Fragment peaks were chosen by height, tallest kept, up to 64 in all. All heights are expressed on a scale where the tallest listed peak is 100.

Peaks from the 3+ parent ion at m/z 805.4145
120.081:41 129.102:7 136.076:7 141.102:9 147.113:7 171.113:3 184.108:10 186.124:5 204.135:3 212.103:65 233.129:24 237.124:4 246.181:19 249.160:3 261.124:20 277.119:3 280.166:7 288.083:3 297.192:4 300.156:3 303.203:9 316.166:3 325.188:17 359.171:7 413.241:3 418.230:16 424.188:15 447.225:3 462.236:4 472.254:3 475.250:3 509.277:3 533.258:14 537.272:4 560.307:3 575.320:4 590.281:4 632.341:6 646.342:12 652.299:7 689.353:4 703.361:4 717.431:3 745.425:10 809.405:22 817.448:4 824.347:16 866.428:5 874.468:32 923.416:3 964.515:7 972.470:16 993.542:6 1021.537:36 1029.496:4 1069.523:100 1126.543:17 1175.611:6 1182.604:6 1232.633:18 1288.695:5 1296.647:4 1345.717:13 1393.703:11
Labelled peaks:
m/z 147.11: y1+ +K
m/z 246.18: y2+ +V
m/z 418.23: y4+ +GD
m/z 533.26: y5+ +D
m/z 646.34: y6+ +I
m/z 809.41: y7+ +Y
m/z 972.47: y8+ +Y
m/z 1069.52: y9+ +P
m/z 1182.60: y10+ +L
m/z 1296.65: y11+ +N
m/z 1393.70: y12+ +P
m/z 186.12: b1+ +[+57.0215]-K
m/z 462.24: b3+ +FE
m/z 575.32: b4+ +L
m/z 632.34: b5+ +G
m/z 745.43: b6+ +L
m/z 874.47: b7+ +E
m/z 1021.54: b8+ +F
m/z 1232.63: b10+ +PN
m/z 1345.72: b11+ +L
m/z 129.10: y1-H2O+
m/z 316.17: b2-NH3+
m/z 717.43: a6+
m/z 993.54: a8+
m/z 171.11: int(LG)
m/z 184.11: int(PN-CO)
m/z 212.10: int(PN)
m/z 233.13: int(PY-CO)
m/z 261.12: int(PY)
m/z 277.12: int(FE)
m/z 288.08: int(DGD)
m/z 300.16: int(ELG)
m/z 325.19: int(PNL)
m/z 359.17: int(FPN)
m/z 413.24: int(ELGL)
m/z 424.19: int(PYY)
m/z 447.23: int(FELG)
m/z 472.25: int(FPNL)
m/z 537.27: int(LPYY)
m/z 652.30: int(PYYID)
m/z 120.08: immonium F
m/z 136.08: immonium Y
Proposed peptides:
- [+57.0215]-KFELGLEFPNLPYYIDGDVK (confidence 0.45)
- K[+57.0215]FELGLEFPNLPYYIDGDVK (confidence 0.40)
These differ only in where the modification sits.

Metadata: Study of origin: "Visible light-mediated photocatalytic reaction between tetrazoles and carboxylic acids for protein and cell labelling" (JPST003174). Sample conditions: material: glutathione S-transferase protein. The proteins had been digested by trypsin. MS2 fragmentation method: HCD.